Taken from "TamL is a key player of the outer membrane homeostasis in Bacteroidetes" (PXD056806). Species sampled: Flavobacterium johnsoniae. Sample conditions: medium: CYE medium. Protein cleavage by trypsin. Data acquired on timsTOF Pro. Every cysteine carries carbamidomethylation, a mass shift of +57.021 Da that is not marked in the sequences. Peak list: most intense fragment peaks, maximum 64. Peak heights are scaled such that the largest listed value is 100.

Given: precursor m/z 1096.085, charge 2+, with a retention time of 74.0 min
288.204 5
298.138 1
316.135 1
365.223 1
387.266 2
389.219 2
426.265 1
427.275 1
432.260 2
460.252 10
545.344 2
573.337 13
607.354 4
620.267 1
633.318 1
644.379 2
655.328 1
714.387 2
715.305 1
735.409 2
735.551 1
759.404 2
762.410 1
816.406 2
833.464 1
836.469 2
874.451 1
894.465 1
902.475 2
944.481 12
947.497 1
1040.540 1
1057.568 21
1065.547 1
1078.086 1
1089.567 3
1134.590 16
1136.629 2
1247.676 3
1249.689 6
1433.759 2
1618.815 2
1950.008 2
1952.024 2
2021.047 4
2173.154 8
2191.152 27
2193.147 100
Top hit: AVAFAIADGQLPSNTGAGYVIR (99%)
Mods: none | Chemical formula: C98H155N27O30 | Theoretical neutral mass: 2190.1433 Da | Explained intensity: 48% | Backbone bonds with an ion: 14 of 21 | From protein: Alanine--tRNA ligase (alaS, A5FIP9) | Observed mass: 2190.155 Da | Order not fixed by the main ion series: A1-V2, G9-Q10, P12-N14, G16-A17, G18-Y19, I21-R22
Annotation: 2191.152 -> precursor | 1057.568 -> b(11) | 1134.590 -> y(11) | 573.337 -> b(6) | 944.481 -> b(10) | 460.252 -> b(5) | 288.204 -> y(2) | 607.354 -> y(5) | 2021.047 -> y(20) | 1247.676 -> y(12) | 836.469 -> y(8) | 545.344 -> a(6) | 759.404 -> b(8) | 644.379 -> b(7) | 389.219 -> b(4) | 1950.008 -> y(19) | 735.409 -> y(7) | 1618.815 -> y(16) | 387.266 -> y(3) | 432.260 -> a(5) | 1040.540 -> b(11)-NH3